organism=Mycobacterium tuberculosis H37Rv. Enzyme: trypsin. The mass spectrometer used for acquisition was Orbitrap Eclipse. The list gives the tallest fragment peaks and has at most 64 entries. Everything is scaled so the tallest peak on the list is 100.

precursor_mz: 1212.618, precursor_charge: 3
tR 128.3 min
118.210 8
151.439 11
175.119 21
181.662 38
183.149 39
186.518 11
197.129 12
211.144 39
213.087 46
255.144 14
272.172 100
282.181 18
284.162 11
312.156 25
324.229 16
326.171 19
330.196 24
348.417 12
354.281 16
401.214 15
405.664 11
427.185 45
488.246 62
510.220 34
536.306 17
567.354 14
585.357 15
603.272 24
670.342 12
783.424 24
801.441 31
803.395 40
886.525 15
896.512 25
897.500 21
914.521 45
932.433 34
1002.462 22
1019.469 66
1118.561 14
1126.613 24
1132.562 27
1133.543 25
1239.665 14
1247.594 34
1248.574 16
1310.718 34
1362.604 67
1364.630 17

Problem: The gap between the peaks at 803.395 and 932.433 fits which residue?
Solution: They sit 129.038 apart, and that matches glutamate (E) (residue mass 129.043).

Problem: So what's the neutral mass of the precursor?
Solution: 3634.832 Da [(m/z − 1.00728) × 3].

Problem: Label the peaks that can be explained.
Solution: 175.119 [y(1)]; 183.149 [internal LP-28]; 211.144 [internal LP]; 213.087 [internal PD]; 255.144 [y(2)-17]; 272.172 [y(2)]; 282.181 [internal IAP]; 312.156 [internal PDV]; 324.229 [internal PLL]; 326.171 [internal LPD]; 401.214 [y(3)]; 427.185 [internal PDVD]; 488.246 [y(4)]; 536.306 [internal PLLPD]; 567.354 [b(6)-18]; 585.357 [b(6)]; 603.272 [y(5)]; 783.424 [b(8)-18]; 801.441 [b(8)]; 803.395 [y(7)]; 886.525 [a(9)]; 896.512 [b(9)-18]; 914.521 [b(9)]; 932.433 [y(8)]; 1019.469 [y(9)]; 1126.613 [b(11)]; 1132.562 [y(10)]; 1239.665 [b(12)]; 1247.594 [y(11)]; 1310.718 [b(13)]; 1362.604 [y(12)]

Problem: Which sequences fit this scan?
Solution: LGLTSLSELPDIAPLLPDVDTIDDLSESLDSEPR 99%